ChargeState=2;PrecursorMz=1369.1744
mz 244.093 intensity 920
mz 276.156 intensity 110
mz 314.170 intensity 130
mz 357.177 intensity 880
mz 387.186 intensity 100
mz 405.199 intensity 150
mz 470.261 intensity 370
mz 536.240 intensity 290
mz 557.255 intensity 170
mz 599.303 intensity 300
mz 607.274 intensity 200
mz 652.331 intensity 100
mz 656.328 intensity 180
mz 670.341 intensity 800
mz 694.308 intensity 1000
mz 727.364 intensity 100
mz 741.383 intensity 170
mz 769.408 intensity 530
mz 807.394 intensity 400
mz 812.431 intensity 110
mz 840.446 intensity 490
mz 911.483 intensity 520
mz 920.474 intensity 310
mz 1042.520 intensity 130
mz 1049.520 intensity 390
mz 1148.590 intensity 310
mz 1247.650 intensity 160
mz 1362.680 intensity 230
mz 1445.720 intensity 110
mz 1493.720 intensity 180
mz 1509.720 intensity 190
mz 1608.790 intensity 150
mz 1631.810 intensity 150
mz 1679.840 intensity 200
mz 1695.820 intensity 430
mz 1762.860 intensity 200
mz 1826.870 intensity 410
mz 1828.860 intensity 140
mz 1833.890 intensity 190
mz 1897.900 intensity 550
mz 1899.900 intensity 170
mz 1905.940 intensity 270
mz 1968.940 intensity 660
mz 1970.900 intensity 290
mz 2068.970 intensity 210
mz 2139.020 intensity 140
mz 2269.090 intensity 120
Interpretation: DQIIEAVSAMSVMDVVELISAMEEK 80%; or DQIIEAVASMSVMDVVELISAMEEK 15%
Measured neutral mass: 2736.334 Da
Peak assignments (best match):
244.093 → b2+
276.156 → y2+
314.170 → internal IEA
357.177 → b3+
387.186 → y3-H2O+
405.199 → y3+
470.261 → b4+
536.240 → y4+
599.303 → b5+
607.274 → y5+
652.331 → b6-H2O+
670.341 → b6+
694.308 → y6+
769.408 → b7+
807.394 → y7+
920.474 → y8+
1049.520 → y9+
1148.590 → y10+
1247.650 → y11+
1362.680 → y12+
1493.720 → y13+
1679.840 → y15+
1968.940 → y18+
2139.020 → y20+

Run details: Digestion was done with trypsin. Instrument = Q Exactive.